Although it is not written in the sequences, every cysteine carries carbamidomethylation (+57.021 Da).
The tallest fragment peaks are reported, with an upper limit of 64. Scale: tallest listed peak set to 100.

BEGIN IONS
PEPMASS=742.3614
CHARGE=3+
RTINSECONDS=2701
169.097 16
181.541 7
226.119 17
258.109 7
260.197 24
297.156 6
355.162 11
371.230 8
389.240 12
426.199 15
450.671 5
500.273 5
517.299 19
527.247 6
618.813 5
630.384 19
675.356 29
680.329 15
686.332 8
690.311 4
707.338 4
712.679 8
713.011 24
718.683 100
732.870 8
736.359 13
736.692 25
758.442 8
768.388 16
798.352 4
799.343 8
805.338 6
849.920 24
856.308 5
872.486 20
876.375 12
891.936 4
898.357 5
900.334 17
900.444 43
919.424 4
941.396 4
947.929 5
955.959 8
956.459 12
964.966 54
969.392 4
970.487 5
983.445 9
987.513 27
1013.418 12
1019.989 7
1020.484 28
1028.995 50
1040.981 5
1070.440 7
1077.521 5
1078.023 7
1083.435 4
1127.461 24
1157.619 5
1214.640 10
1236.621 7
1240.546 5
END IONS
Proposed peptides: unassigned
Measured neutral mass: 2224.062 Da

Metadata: organism=Homo sapiens. Digest: trypsin. Instrument for these spectra: Orbitrap Eclipse.